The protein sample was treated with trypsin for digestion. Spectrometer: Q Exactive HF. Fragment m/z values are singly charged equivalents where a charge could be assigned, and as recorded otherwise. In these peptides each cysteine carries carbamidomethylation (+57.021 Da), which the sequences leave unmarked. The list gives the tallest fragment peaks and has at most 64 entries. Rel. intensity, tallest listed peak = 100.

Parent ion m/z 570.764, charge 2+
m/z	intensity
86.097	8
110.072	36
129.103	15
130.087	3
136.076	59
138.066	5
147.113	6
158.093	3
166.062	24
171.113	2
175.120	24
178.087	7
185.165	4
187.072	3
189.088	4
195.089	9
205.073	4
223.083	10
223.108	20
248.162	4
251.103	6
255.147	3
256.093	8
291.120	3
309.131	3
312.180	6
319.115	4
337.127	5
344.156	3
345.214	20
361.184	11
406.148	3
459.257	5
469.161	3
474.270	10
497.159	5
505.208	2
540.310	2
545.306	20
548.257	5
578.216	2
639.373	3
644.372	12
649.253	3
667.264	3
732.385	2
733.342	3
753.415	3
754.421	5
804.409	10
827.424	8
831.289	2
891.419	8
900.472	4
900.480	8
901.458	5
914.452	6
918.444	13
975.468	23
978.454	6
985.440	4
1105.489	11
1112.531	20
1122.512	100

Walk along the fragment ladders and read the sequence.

Precursor (2+) at m/z 570.764: neutral mass 1139.513 Da.

y ladder from the C-terminus, baseline water + proton = 19.018:
y1 175.120: +156.102 = R
y ion 361.184: +186.064 = tentatively W, or A + D, or E + G, order unknown
y ion 474.270: +113.086 = L/I
y ion 545.306: +71.036 = A
y ion 644.372: +99.066 = V
y ion 804.409: +160.037 = C(+57.02)
y ion 918.444: +114.035 = N
y ion 975.468: +57.024 = G
From the end of the y ladder to the whole peptide (MH+): 165.05 = H with the terminal +27.99

b series (read from the N-terminus; start 1.007, a proton):
b1 166.062: +165.055 = H with the terminal +27.99
b2 223.083: +57.021 = G
b3 337.127: +114.044 = N
b4 497.159: +160.032 = C(+57.02)
b6 667.264: +170.105 = tentatively A + V, or G + L/I, order unknown

Reading, N- to C-terminus: [Formyl]-HGNCVAL<gap 186.064>R (unresolved stretches are given as masses). L = Leu or Ile.

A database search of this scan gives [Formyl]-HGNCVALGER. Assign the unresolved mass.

GE accounts for the 186.064 gap (calc. 186.064).
The whole peptide comes to 1139.514 Da, against 1139.513 measured.

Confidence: 90%
Fragment matches: 175.120 is y1 | 361.184 is y3 | 474.270 is y4 | 545.306 is y5 | 644.372 is y6 | 804.409 is y7 | 918.444 is y8 | 975.468 is y9 | 166.062 is b1 | 223.083 is b2 | 337.127 is b3 | 497.159 is b4 | 667.264 is b6 | 158.093 is y1-NH3 | 344.156 is y3-NH3 | 205.073 is b2-H2O | 319.115 is b3-H2O | 578.216 is b5-H2O | 649.253 is b6-H2O | 138.066 is a1 | 195.089 is a2 | 309.131 is a3 | 469.161 is a4 | 86.097 is immonium L/I | 110.072 is immonium H